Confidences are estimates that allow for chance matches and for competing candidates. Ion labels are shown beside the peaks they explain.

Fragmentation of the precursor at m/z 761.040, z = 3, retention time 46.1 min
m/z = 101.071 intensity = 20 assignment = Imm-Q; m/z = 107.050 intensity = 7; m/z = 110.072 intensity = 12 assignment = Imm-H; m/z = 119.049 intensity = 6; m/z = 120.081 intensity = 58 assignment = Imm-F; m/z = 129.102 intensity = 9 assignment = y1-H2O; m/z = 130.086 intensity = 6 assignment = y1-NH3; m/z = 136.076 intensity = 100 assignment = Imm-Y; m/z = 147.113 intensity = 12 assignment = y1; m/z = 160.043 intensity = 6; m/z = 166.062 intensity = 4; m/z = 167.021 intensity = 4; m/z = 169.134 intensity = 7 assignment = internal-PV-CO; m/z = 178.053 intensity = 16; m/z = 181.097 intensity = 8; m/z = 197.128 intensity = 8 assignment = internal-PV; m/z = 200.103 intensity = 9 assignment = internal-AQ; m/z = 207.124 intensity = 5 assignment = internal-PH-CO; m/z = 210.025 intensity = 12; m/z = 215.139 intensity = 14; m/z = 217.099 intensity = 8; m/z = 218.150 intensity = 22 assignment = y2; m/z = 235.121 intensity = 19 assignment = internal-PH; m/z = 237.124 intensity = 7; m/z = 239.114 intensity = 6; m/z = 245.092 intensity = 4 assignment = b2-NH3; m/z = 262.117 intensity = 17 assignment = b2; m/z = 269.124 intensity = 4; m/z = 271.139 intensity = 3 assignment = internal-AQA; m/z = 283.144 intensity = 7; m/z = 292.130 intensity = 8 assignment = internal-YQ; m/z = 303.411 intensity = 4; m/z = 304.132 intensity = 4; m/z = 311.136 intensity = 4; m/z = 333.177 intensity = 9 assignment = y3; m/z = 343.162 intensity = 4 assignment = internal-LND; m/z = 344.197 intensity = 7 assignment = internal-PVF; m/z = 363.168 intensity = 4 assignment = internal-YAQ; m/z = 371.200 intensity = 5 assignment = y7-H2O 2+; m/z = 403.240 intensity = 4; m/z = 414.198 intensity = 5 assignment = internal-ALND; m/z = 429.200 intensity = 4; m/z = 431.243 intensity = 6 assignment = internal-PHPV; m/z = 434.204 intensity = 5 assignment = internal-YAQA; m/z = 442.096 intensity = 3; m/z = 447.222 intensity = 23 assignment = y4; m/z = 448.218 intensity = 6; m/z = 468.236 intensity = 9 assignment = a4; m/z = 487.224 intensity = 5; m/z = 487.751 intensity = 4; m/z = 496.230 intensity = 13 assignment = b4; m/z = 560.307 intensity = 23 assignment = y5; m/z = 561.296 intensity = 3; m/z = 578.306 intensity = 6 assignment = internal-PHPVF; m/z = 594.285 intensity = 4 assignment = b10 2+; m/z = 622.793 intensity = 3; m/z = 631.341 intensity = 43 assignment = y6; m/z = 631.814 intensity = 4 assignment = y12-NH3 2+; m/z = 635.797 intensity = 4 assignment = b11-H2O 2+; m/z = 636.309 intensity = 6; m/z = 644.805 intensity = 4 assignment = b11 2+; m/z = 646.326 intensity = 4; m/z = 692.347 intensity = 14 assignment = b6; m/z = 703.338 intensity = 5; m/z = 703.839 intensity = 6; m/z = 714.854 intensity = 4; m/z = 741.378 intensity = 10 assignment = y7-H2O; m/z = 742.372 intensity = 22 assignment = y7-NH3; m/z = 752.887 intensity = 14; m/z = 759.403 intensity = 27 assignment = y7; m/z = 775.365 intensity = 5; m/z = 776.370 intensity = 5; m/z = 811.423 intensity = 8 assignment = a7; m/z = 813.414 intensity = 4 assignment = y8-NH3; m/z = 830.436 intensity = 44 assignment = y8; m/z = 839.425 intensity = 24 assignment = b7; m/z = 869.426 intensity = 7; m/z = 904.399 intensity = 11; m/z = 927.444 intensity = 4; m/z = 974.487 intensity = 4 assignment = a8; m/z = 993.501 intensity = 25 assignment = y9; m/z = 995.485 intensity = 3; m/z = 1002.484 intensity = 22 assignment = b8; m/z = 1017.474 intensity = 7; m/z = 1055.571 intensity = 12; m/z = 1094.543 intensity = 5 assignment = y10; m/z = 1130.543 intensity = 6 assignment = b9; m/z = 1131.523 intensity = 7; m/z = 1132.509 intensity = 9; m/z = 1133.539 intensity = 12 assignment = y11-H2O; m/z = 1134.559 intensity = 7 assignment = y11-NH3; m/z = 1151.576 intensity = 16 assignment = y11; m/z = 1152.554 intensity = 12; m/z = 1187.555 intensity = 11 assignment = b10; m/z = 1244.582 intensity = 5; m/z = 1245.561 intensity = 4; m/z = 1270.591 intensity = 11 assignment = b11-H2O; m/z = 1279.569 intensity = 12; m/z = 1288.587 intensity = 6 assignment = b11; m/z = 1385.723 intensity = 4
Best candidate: FNPHPVFYQGTYAQALNDAK [99%]
Elemental formula: C106H149N27O30; Intensity explained: 72%; Bond coverage: 16 of 19; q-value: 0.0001

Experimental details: Digestion: trypsin. Fragmentation: HCD; instrument: Q Exactive.